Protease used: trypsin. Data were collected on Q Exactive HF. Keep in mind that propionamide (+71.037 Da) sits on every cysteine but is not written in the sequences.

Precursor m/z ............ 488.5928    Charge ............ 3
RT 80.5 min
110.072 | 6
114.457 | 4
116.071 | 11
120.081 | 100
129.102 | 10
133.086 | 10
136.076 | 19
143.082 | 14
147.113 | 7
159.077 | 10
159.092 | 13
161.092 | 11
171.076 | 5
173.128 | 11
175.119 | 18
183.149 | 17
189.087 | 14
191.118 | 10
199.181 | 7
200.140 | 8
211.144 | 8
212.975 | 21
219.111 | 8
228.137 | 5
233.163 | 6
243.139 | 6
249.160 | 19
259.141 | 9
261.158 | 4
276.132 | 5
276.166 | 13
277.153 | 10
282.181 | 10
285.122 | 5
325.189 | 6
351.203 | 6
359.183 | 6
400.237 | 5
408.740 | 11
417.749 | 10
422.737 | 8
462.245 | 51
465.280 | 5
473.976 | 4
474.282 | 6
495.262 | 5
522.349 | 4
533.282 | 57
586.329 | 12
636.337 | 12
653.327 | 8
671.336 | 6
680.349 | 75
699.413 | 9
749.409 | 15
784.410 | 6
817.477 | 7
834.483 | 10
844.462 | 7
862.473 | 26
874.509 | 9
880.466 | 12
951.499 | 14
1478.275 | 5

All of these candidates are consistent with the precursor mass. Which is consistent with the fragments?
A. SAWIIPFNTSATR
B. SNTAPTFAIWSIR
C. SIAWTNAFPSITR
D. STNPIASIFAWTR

Option D, STNPIASIFAWTR.

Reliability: almost certain
Fragment ions:
ion	m/z
immonium F	120.081
internal AS	159.077
immonium W	159.092
a2	161.092
b2-H2O	171.076
y1	175.119
internal PI-CO	183.149
b2	189.087
internal FA-CO	191.118
internal PI	211.144
internal FA	219.111
internal IF-CO	233.163
y2-NH3	259.141
internal IF	261.158
y2	276.166
internal PIA	282.181
b3-H2O	285.122
internal NPI	325.189
y3	462.245
y4	533.282
b7-H2O	653.327
b7	671.336
y5	680.349
b8	784.410
y7	880.466
y8	951.499